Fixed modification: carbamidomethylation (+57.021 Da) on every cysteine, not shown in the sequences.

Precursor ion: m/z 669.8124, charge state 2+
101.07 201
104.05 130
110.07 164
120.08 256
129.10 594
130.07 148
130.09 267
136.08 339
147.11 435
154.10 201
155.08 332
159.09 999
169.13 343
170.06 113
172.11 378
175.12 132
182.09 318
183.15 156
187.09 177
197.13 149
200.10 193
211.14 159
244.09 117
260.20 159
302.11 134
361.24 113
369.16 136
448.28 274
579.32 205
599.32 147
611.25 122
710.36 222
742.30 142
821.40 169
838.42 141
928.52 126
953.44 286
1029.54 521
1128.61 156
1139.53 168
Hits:
1. QAWDQMMSTLK | high
PTMs: none | Chemical formula: C57H91N15O18S2 | Calculated mass: 1337.6108 Da | Precursor error: -0.4 ppm | Matched intensity: 61% | Bonds covered: 9 of 10 | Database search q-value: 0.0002 | Taxon: Rattus norvegicus
What each peak is: 101.07 (a(1)) | 104.05 (imm M) | 129.10 (y(1)-H2O) | 130.09 (y(1)-NH3) | 147.11 (y(1)) | 159.09 (imm W) | 172.11 (a(2)) | 182.09 (b(2)-H2O) | 200.10 (b(2)) | 260.20 (y(2)) | 302.11 (internal-WD) | 361.24 (y(3)) | 369.16 (b(3)-NH3) | 448.28 (y(4)) | 579.32 (y(5)) | 611.25 (b(5)-H2O) | 710.36 (y(6)) | 742.30 (b(6)-H2O) | 821.40 (y(7)-NH3) | 838.42 (y(7)) | 953.44 (y(8)) | 1139.53 (y(9))

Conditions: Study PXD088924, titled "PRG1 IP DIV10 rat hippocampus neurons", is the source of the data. The sample is from Rattus norvegicus. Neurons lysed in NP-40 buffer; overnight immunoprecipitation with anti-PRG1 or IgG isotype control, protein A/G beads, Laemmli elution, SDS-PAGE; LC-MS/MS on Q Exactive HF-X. Recorded for this sample: material: primary hippocampal neurons, immunoprecipitate; time: 10 days in vitro. Protease used: trypsin. What were the spectra measured on? Q Exactive HF-X. The software merged each recognised isotope cluster into one peak at charge 1.